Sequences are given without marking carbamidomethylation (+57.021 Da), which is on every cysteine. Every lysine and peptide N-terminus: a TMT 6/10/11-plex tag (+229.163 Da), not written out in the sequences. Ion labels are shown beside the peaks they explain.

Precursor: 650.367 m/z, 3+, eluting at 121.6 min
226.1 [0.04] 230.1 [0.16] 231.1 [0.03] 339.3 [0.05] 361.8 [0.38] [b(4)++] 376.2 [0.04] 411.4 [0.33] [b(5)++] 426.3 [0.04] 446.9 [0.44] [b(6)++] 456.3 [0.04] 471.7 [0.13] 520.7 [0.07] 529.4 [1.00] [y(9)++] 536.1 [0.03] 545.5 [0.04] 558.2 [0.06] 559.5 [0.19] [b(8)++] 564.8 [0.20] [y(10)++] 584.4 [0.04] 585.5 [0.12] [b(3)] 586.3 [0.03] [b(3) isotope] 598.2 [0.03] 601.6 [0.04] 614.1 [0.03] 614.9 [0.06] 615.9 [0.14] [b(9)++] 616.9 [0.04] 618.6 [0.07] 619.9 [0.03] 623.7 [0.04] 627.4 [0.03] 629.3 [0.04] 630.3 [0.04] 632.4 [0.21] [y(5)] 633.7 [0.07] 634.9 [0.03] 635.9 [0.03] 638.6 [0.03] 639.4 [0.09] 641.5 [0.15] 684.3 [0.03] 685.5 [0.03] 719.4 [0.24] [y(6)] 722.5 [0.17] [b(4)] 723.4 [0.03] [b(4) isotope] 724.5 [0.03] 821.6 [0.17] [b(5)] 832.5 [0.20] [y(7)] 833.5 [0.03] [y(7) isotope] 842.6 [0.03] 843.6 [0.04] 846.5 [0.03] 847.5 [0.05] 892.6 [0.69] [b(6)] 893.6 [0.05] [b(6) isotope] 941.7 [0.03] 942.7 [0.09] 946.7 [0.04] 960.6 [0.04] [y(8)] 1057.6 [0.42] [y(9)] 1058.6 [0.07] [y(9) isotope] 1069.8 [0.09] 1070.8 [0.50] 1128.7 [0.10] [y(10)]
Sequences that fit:
1. LLEHVAPQLSPSCLR (confident)
Modifications: only the fixed ones | Chemical formula: C83[13C]4H146N23[15N]O24S | Theoretical neutral mass: 1948.0767 Da | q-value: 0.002 | Protein match: Signal-induced proliferation-associated protein 1 (SIPA1, Q96FS4) | Residues: 295-309 | Species: Homo sapiens | Precursor neutral mass: 1948.079 Da | Stretches of unproven order: L1-E3, P11-R15

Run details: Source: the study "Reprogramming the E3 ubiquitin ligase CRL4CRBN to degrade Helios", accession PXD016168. Sampled organism(s): Homo sapiens. Sample conditions: run type: fraction series; strain: Jurkat; material: cells; health: T-cell acute lymphoblastic leukemia cell line; time: 4 hours; tmt channels: vehicle (DMSO) x3, ALV1 1 µM, ALV2 1 µM; fraction: 12. Digest: trypsin. Spectra were recorded on Orbitrap Fusion Lumos using CID fragmentation. MS2 resolution: low (0.5 m/z tolerance).